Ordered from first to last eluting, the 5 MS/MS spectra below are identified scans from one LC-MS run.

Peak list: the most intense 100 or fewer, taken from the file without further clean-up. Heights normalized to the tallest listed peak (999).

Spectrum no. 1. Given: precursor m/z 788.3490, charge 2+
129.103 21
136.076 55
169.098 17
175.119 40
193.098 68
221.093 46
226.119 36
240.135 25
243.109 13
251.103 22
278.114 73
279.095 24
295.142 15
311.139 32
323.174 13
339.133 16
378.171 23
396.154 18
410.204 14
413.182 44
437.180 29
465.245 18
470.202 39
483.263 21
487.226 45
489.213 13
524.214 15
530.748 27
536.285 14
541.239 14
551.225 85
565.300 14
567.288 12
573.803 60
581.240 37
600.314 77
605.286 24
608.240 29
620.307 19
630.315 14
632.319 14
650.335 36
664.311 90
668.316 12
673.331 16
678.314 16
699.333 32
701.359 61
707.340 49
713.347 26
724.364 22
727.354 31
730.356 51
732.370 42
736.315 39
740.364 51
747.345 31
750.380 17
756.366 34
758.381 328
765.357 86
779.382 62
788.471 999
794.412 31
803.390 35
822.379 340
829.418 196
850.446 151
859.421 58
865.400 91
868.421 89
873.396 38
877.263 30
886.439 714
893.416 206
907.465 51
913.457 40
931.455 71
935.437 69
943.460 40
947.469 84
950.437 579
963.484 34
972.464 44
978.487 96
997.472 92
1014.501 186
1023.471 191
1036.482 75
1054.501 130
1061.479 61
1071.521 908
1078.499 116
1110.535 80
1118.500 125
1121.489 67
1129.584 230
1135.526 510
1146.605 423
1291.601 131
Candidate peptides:
* GYGYGQGAGTLNM(+15.99)DR - 0.99
Monoisotopic mass: 1574.6784 Da | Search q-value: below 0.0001 | From protein: Cysteine and glycine-rich protein 2 (CSRP2, Q16527) | Protein's organism: Homo sapiens
What each peak is:
m/z 1071.521: y11-CH4SO
m/z 886.439: y9-CH4SO
m/z 950.437: y9
m/z 1135.526: y11
m/z 822.379: y7
m/z 758.381: y7-CH4SO
m/z 893.416: y8
m/z 829.418: y8-CH4SO
m/z 1014.501: y10-CH4SO
m/z 1291.601: y13-CH4SO
m/z 1118.500: y11-NH3
m/z 1078.499: y10
m/z 664.311: y5
m/z 765.357: y6
m/z 551.225: y4
m/z 600.314: y5-CH4SO
m/z 278.114: b3
m/z 193.098: a2
m/z 701.359: y6-CH4SO
m/z 1061.479: y10-NH3
m/z 136.076: Y immonium
m/z 221.093: b2
m/z 487.226: y4-CH4SO
m/z 175.119: y1
m/z 747.345: y6-H2O
m/z 437.180: y3
m/z 530.748: y10-H2O 2+
m/z 243.109: internal GQG

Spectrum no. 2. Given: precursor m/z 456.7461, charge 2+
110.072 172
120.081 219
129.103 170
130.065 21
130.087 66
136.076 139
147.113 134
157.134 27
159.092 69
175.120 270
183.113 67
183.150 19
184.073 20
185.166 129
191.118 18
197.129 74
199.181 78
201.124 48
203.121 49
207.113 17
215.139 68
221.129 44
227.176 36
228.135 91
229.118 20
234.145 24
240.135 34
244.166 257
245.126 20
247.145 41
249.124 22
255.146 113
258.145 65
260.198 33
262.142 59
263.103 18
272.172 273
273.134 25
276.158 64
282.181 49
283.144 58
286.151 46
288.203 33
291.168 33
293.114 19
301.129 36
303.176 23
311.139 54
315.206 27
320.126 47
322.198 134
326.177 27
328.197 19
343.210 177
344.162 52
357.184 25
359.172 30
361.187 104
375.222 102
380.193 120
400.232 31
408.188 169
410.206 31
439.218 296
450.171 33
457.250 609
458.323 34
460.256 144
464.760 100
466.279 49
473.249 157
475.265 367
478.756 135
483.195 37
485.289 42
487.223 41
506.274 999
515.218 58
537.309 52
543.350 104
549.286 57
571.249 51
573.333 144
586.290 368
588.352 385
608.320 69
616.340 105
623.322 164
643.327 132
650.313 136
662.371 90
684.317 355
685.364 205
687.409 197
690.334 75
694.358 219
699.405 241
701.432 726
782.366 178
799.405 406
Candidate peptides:
* LNVFYEK - 0.99
Monoisotopic mass: 911.4753 Da | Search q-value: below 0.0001 | From protein: Putative transmembrane protein (BN1205_016920, B9Q5Q9) | Protein's organism: Toxoplasma gondii
What each peak is:
m/z 799.405: y6
m/z 586.290: y4
m/z 439.218: y3
m/z 120.081: F immonium
m/z 685.364: y5
m/z 782.366: y6-NH3
m/z 129.103: y1-H2O
m/z 136.076: Y immonium
m/z 147.113: y1
m/z 228.135: b2
m/z 130.087: y1-NH3
m/z 258.145: y2-H2O
m/z 276.158: y2

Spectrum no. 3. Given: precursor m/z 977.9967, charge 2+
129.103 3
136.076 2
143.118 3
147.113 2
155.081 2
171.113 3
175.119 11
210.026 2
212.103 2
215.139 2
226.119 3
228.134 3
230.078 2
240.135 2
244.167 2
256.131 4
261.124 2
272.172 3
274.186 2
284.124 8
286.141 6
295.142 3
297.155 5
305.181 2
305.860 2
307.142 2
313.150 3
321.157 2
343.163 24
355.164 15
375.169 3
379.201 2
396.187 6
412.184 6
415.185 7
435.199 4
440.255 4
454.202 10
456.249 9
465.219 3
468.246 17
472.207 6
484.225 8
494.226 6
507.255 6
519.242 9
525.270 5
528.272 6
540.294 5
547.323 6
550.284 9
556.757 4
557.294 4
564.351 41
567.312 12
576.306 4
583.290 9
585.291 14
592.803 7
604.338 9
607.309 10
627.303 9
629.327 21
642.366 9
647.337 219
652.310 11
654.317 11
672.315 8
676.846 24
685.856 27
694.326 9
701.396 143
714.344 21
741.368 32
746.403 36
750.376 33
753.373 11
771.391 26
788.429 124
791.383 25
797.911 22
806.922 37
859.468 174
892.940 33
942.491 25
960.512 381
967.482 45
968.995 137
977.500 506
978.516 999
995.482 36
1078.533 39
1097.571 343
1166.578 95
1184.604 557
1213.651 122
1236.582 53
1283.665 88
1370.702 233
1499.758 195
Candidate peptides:
* GLGDIESVSHTASPGSSVVR - 0.99
Monoisotopic mass: 1953.9756 Da | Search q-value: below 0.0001 | From protein: pyruvate kinase (BN1205_105190, B6KVA2) | Protein's organism: Toxoplasma gondii
What each peak is:
m/z 1184.604: y12
m/z 960.512: y10
m/z 1097.571: y11
m/z 1370.702: y14
m/z 1499.758: y15
m/z 859.468: y9
m/z 701.396: y7
m/z 968.995: p-H2O 2+
m/z 788.429: y8
m/z 1166.578: y12-H2O
m/z 1283.665: y13
m/z 1236.582: b13-H2O
m/z 967.482: a10
m/z 1078.533: b11-H2O
m/z 806.922: y16 2+
m/z 995.482: b10
m/z 892.940: y18 2+
m/z 750.376: y15 2+
m/z 741.368: y15-H2O 2+
m/z 685.856: y14 2+
m/z 771.391: b8
m/z 942.491: y10-H2O
m/z 343.163: b4
m/z 676.846: y14-H2O 2+
m/z 797.911: y16-H2O 2+
m/z 585.291: b6
m/z 753.373: b8-H2O
m/z 654.317: b7-H2O
m/z 175.119: y1
m/z 604.338: y6
m/z 456.249: b5
m/z 672.315: b7
m/z 592.803: y12 2+
m/z 415.185: internal GDIE
m/z 547.323: y5
m/z 286.141: internal LGD
m/z 540.294: y11-H2O 2+
m/z 557.294: a6
m/z 256.131: internal ASP
m/z 171.113: b2
m/z 228.134: b3
m/z 313.150: internal ASPG
m/z 143.118: a2
m/z 155.081: internal PG
m/z 274.186: y2

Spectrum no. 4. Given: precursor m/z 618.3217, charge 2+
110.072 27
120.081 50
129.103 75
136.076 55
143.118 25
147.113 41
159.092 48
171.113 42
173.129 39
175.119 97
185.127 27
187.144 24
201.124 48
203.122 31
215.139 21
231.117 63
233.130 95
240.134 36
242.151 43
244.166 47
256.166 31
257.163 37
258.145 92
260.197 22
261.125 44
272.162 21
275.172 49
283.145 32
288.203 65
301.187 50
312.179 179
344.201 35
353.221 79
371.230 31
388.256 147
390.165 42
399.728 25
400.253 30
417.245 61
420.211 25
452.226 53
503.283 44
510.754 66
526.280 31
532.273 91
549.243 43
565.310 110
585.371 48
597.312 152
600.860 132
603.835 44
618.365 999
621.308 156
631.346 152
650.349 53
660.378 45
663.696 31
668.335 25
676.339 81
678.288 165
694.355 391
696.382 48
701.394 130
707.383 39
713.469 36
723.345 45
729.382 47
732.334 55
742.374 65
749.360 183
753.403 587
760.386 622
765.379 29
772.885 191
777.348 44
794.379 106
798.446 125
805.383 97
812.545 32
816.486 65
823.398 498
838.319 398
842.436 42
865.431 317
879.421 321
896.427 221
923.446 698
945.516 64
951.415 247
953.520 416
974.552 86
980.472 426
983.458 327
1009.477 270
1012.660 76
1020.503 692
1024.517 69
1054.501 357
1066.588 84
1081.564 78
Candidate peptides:
* GVVTGGDFDALGK - 0.85
Monoisotopic mass: 1234.6194 Da | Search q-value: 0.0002 | From protein: Cathepsin B (BN1205_002170, B6KHH7) | Protein's organism: Toxoplasma gondii
What each peak is:
m/z 980.472: y10
m/z 879.421: y9
m/z 388.256: y4
m/z 805.383: y8-NH3
m/z 129.103: a2
m/z 650.349: y6
m/z 120.081: F immonium
m/z 503.283: y5
m/z 147.113: y1
m/z 371.230: y4-NH3
m/z 256.166: b3
m/z 765.379: y7
Likely co-fragmented peptide: LTPYEVDELR, 2+, precursor 617.82. Ions: y1 175.119, b2 215.139, y2 288.203, y3 417.245, y4 532.273, y5 631.346, y6 760.386, y7 923.446, y8 1020.503

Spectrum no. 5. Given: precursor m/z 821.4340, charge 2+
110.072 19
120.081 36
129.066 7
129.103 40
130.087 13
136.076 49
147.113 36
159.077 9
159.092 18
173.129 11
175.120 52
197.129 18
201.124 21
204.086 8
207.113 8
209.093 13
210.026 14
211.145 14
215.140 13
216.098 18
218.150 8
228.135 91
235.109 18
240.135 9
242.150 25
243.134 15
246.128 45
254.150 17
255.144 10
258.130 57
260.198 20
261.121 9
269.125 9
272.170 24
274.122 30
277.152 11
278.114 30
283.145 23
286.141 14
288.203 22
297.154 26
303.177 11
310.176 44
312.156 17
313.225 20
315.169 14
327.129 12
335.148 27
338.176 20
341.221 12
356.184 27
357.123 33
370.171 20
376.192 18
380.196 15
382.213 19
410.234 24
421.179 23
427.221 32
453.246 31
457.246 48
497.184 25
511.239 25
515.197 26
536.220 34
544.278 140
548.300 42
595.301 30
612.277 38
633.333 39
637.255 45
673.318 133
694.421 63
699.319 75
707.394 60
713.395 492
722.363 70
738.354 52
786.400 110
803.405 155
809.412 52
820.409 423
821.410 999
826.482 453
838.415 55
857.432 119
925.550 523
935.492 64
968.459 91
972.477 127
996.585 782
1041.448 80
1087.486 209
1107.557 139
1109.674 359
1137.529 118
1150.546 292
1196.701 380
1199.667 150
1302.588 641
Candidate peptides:
* EGMGASLAVLPAATTPR - 0.99
Monoisotopic mass: 1640.8556 Da | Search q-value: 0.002 | From protein: Uncharacterized protein (BN1205_103080, B6KFT9) | Protein's organism: Toxoplasma gondii
What each peak is:
m/z 996.585: y10
m/z 925.550: y9
m/z 713.395: y7
m/z 826.482: y8
m/z 1196.701: y12
m/z 1109.674: y11
m/z 699.319: b8-H2O
m/z 175.120: y1
m/z 457.246: y4-NH3
m/z 357.123: b4-H2O
m/z 515.197: b6-H2O
m/z 272.170: y2
m/z 201.124: internal SL
m/z 216.098: internal GAS
m/z 211.145: internal LP
m/z 173.129: internal SL-CO
m/z 255.144: y2-NH3
m/z 159.077: a2
m/z 240.135: internal PAA
m/z 129.066: internal GA

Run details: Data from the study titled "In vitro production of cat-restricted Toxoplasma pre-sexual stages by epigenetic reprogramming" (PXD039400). The study's record names Homo sapiens and Toxoplasma gondii RH. Conditions of this sample: strain: RH AP2XII-1 mAID / AP2XI-2 mAID; material: infected human foreskin fibroblast cells; genotype: AP2XII-1 and AP2XI-2 conditional double knockdown (auxin-inducible degron); treatment: indole-3-acetic acid (AP2 depletion); time: 48 h; medium: DMEM with 10% fetal bovine serum. Enzymatic digestion was performed using trypsin. For these measurements the instrument was Q Exactive HF.